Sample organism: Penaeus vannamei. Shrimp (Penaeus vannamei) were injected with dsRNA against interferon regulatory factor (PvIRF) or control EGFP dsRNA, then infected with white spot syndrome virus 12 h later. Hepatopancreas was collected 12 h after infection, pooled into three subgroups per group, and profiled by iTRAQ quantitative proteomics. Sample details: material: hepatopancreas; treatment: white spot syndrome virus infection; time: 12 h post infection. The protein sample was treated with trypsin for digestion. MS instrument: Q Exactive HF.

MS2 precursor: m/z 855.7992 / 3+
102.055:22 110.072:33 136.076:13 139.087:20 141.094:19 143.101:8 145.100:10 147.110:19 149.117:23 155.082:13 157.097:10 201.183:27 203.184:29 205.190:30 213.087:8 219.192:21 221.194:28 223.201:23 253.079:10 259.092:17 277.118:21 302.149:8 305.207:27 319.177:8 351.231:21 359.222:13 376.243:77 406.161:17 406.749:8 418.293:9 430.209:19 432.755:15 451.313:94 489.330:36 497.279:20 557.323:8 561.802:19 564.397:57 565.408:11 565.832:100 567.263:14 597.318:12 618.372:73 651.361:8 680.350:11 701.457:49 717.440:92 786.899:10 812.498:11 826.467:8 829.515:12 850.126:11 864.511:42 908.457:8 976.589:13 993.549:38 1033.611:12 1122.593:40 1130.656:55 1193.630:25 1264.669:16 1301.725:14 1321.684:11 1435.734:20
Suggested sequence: [+304.2054]-AIEVFEEAAGNPGFQHLK[+304.2054] (very strong, 99%)
Modified residues: an iTRAQ 8-plex tag on the N-terminus and an iTRAQ 8-plex tag on K18 | Precursor mass error: -3.5 ppm | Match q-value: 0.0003
Annotation: 102.055 = imm E | 110.072 = imm H | 155.082 = internal-PG | 259.092 = internal-EE | 277.118 = internal-FE | 302.149 = internal-PGF | 351.231 = y3 2+ | 376.243 = b1 | 406.161 = internal-FEE | 406.749 = y4-NH3 2+ | 430.209 = internal-PGFQ | 451.313 = y1 | 489.330 = b2 | 557.323 = y7-NH3 2+ | 564.397 = y2 | 565.832 = y7 2+ | 567.263 = internal-PGFQH | 618.372 = b3 | 651.361 = y9 2+ | 680.350 = internal-PGFQHL | 701.457 = y3 | 717.440 = b4 | 812.498 = y4-NH3 | 829.515 = y4 | 850.126 = prec-NH3 3+ | 864.511 = b5 | 976.589 = y5 | 993.549 = b6 | 1033.611 = y6 | 1122.593 = b7 | 1130.656 = y7 | 1193.630 = b8 | 1264.669 = b9 | 1301.725 = y9 | 1321.684 = b10 | 1435.734 = b11